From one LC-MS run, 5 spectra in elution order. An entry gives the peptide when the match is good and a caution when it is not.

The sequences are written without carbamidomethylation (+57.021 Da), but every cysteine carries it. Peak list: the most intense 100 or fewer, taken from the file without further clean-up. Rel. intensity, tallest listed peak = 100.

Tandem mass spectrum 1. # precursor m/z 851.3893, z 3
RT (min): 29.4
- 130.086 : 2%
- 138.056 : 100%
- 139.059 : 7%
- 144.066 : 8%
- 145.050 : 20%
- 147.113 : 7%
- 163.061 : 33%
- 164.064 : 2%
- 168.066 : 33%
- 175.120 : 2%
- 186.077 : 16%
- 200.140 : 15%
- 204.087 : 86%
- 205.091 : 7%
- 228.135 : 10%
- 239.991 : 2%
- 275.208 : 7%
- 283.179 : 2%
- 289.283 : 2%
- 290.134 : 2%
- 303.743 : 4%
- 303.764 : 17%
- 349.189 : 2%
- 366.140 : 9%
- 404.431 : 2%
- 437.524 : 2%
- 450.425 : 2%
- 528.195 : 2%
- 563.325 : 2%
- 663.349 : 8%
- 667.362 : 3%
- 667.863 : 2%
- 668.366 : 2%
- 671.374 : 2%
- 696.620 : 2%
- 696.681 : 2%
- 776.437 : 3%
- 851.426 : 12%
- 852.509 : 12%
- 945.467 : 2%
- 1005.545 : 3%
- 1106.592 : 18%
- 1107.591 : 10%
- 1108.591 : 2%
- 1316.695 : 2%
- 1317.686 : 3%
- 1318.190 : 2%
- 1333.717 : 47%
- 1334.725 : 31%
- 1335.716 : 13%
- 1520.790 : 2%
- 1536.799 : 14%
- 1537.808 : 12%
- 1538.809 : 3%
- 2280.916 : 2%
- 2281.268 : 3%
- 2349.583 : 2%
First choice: N[Glycan:HexNAc2Hex5]ITTQICIDKK as its M+2 isotope, 0.90
PTMs: an N-glycan of composition HexNAc2Hex5 on N1
Backbone bonds with an ion: 6 of 10
Peak assignments:
138.056 oxonium HexNAc fragment
204.087 oxonium HexNAc
1333.717 Y0+
168.066 oxonium HexNAc-2H2O
1334.725 Y0+ isotope
1106.592 y9+
186.077 oxonium HexNAc-H2O
200.140 a2+
1536.799 Y1+
1537.808 Y1+ isotope
228.135 b2+
1107.591 y9+ isotope
366.140 oxonium HexHexNAc
144.066 oxonium HexNAc fragment
663.349 y5+
205.091 oxonium HexNAc isotope
139.059 oxonium HexNAc fragment isotope
147.113 y1+
275.208 y2+
1538.809 Y1+ 2nd isotope
1005.545 y8+
776.437 y6+
667.362 Y0++
667.863 Y0++ isotope
671.374 b6+
668.366 Y0++ 2nd isotope
1108.591 y9+ 2nd isotope
528.195 oxonium Hex2HexNAc
130.086 y1-NH3+

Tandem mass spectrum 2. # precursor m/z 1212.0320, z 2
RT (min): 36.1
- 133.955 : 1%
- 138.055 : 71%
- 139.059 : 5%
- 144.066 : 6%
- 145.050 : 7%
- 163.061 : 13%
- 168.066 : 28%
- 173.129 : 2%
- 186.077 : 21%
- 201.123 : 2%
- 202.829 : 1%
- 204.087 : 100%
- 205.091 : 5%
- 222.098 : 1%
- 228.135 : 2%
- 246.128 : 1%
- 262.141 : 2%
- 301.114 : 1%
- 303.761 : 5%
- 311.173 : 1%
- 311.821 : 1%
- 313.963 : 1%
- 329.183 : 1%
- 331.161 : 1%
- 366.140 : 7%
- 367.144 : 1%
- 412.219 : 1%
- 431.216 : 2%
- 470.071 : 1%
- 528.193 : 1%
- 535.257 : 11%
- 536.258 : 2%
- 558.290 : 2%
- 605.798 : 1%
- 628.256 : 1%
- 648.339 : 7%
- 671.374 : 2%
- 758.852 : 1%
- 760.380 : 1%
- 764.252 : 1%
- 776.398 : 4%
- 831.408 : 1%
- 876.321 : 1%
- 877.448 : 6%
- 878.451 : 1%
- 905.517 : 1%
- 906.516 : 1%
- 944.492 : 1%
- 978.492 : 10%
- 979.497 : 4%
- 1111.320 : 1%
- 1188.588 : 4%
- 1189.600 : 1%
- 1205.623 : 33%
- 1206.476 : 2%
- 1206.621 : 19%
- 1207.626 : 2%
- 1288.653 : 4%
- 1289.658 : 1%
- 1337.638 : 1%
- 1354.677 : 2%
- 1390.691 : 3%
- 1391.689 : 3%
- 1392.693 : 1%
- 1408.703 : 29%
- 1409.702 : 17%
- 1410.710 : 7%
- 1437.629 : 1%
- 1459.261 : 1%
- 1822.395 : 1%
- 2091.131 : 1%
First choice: N[Glycan:HexNAc2Hex5]ITTQICIDK as its M+1 isotope, 0.90
PTMs: an N-glycan of composition HexNAc2Hex5 on N1
Backbone bonds with an ion: 7 of 9
Peak assignments:
204.087 oxonium HexNAc
138.055 oxonium HexNAc fragment
1205.623 Y0+
1408.703 Y1+
168.066 oxonium HexNAc-2H2O
186.077 oxonium HexNAc-H2O
1206.621 Y0+ isotope
1409.702 Y1+ isotope
535.257 y4+
978.492 y8+
648.339 y5+
366.140 oxonium HexHexNAc
1410.710 Y1+ 2nd isotope
144.066 oxonium HexNAc fragment
877.448 y7+
205.091 oxonium HexNAc isotope
139.059 oxonium HexNAc fragment isotope
979.497 y8+ isotope
776.398 y6+
558.290 b5+
262.141 y2+
536.258 y4+ isotope
671.374 b6+
228.135 b2+
1207.626 Y0+ 2nd isotope
412.219 b4-H2O+
878.451 y7+ isotope
528.193 oxonium Hex2HexNAc
944.492 b8+
831.408 b7+
367.144 oxonium HexHexNAc isotope
331.161 TTQ internal

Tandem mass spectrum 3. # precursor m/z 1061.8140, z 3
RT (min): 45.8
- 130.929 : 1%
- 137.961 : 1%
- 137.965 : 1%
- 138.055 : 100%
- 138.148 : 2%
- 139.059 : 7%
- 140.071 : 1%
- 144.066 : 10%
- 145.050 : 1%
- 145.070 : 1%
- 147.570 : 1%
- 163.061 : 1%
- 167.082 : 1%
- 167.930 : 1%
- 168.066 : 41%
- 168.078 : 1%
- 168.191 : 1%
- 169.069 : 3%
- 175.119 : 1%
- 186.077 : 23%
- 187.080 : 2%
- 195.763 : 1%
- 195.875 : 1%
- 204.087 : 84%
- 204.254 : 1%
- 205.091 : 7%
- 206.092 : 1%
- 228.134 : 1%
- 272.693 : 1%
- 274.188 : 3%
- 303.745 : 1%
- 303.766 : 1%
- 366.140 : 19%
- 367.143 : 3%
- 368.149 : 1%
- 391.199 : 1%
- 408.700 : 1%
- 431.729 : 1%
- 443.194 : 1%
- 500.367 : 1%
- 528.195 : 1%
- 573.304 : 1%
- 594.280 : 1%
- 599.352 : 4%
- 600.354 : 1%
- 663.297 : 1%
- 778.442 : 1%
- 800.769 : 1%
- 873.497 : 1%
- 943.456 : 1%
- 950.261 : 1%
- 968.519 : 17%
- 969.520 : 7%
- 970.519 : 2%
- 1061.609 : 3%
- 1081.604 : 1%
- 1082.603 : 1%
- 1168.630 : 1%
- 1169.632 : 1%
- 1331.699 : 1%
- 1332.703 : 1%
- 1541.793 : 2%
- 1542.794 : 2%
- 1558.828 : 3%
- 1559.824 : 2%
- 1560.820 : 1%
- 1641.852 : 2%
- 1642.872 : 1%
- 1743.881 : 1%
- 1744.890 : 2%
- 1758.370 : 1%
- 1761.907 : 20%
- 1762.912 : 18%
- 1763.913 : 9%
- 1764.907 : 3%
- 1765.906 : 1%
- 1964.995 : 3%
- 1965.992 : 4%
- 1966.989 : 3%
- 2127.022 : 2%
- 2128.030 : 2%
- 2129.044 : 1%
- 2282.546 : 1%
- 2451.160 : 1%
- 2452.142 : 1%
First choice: LN[Glycan:HexNAc4Hex5]YSLPSGQPVEVR as its M+2 isotope, 0.90
PTMs: an N-glycan of composition HexNAc4Hex5 on N2
Backbone bonds with an ion: 5 of 13
Peak assignments:
138.055 oxonium HexNAc fragment
204.087 oxonium HexNAc
168.066 oxonium HexNAc-2H2O
186.077 oxonium HexNAc-H2O
1761.907 Y1+
366.140 oxonium HexHexNAc
1762.912 Y1+ isotope
968.519 y9+
144.066 oxonium HexNAc fragment
1763.913 Y1+ 2nd isotope
139.059 oxonium HexNAc fragment isotope
969.520 y9+ isotope
205.091 oxonium HexNAc isotope
1965.992 Y2+ isotope
599.352 y5+
1964.995 Y2+
1558.828 Y0+
367.143 oxonium HexHexNAc isotope
1764.907 Y1+ 3rd isotope
169.069 oxonium HexNAc-2H2O isotope
1966.989 Y2+ 2nd isotope
274.188 y2+
1559.824 Y0+ isotope
2127.022 Y3+
970.519 y9+ 2nd isotope
2128.030 Y3+ isotope
187.080 oxonium HexNAc-H2O isotope
1081.604 y10+
1168.630 y11+
1560.820 Y0+ 2nd isotope
1169.632 y11+ isotope
2129.044 Y3+ 2nd isotope
1082.603 y10+ isotope
206.092 oxonium HexNAc 2nd isotope
600.354 y5+ isotope
368.149 oxonium HexHexNAc 2nd isotope
145.070 oxonium HexNAc fragment isotope

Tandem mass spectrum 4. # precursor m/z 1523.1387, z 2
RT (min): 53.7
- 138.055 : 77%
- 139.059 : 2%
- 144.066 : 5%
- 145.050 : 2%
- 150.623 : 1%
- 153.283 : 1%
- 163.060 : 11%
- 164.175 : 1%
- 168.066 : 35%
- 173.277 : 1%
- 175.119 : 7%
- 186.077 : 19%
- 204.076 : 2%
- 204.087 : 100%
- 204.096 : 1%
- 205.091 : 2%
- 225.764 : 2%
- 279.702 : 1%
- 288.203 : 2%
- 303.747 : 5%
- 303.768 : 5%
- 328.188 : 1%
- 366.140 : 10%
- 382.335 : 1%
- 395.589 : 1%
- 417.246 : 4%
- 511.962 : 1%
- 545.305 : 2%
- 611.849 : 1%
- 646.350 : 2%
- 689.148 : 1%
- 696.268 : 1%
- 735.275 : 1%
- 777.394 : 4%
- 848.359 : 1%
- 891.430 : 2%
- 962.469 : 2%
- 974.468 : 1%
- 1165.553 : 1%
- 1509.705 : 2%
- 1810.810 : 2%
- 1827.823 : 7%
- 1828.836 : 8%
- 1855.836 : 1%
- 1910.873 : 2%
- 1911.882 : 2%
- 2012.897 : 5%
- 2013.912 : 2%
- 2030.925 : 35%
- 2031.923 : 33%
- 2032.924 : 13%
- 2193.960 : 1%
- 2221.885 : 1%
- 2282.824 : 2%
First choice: GTFTDCALAN[Glycan:HexNAc2Hex5]MTQEIR as its M+1 isotope, 0.90
PTMs: an N-glycan of composition HexNAc2Hex5 on N10
Backbone bonds with an ion: 8 of 15
Peak assignments:
204.087 oxonium HexNAc
138.055 oxonium HexNAc fragment
168.066 oxonium HexNAc-2H2O
2030.925 Y1+
2031.923 Y1+ isotope
186.077 oxonium HexNAc-H2O
2032.924 Y1+ 2nd isotope
366.140 oxonium HexHexNAc
1828.836 Y0+ isotope
1827.823 Y0+
175.119 y1+
144.066 oxonium HexNAc fragment
417.246 y3+
777.394 y6+
545.305 y4+
205.091 oxonium HexNAc isotope
288.203 y2+
962.469 y8+
646.350 y5+
139.059 oxonium HexNAc fragment isotope
891.430 y7+
735.275 b7-H2O+
848.359 b8-H2O+

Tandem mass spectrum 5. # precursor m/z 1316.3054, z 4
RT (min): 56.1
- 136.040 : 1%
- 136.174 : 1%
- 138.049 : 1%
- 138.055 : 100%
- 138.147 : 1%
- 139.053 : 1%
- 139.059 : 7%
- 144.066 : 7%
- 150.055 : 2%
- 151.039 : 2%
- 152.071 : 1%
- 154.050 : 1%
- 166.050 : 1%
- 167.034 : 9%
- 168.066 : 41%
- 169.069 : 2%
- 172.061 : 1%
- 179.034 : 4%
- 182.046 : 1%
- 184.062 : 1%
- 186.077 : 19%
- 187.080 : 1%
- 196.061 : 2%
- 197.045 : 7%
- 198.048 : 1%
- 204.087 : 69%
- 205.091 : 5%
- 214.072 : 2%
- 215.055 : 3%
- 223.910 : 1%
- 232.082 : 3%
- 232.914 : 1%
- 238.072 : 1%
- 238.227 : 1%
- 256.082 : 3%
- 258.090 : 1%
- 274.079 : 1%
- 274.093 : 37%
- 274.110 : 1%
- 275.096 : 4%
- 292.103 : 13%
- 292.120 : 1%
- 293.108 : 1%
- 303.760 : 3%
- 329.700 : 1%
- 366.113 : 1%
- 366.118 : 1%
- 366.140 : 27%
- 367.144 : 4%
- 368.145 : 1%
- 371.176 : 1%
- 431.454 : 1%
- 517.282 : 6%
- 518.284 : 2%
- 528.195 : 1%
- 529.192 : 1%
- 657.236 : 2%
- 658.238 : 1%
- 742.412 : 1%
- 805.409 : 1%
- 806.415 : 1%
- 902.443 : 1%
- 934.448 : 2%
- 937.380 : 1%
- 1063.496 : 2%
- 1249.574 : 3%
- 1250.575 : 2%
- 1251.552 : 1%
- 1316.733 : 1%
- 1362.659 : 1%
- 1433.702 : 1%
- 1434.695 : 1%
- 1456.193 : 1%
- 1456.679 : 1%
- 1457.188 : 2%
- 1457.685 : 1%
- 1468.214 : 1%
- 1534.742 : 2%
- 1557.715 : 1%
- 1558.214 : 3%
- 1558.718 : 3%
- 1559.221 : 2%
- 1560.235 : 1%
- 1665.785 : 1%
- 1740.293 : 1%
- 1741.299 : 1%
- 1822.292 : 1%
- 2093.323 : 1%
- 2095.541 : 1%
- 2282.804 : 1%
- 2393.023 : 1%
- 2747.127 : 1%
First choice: no reliable match

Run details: The analysed material came from Equus caballus. Label-free proteomics of horse cheek tooth dental pulp to characterise protein changes with ageing and dental disease. Teeth came from mature adult, old healthy and diseased (apical infection) horses, with old healthy teeth as age-matched controls for disease. The sample: material: dental pulp of cheek tooth; extract: guanidine hydrochloride extract. Peptides were generated by digestion with trypsin. Acquisition instrument: Q Exactive HF.